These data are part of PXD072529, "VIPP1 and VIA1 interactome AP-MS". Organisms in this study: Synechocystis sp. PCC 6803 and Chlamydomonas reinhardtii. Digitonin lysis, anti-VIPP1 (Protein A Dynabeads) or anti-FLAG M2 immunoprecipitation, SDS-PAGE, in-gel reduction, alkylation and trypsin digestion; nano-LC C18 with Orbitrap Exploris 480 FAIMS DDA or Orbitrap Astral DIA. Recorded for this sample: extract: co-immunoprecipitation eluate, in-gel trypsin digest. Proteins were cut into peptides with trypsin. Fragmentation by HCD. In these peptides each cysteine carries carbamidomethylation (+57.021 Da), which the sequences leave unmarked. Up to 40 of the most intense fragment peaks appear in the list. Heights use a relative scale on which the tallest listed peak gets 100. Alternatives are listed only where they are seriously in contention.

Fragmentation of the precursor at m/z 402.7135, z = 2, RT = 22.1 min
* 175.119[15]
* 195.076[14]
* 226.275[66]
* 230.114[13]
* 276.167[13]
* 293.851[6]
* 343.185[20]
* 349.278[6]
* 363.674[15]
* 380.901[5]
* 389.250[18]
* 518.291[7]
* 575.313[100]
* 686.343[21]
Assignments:
mz,ion
175.12,y1 +R
276.17,y2 +T
389.25,y3 +L
518.29,y4 +E
575.31,y5 +G
230.11,b2 +TQ
686.34,y6-NH3
343.19,y6-H2O++
Leading candidate: TQGELTR 99%
Monoisotopic mass: 803.4137 Da | Share of listed intensity explained: 65% | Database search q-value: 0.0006 | Protein match: Uncharacterized protein (CHLRE_05g240850v5, A8J841) | Organism: Chlamydomonas reinhardtii | Neutral mass: 803.412 Da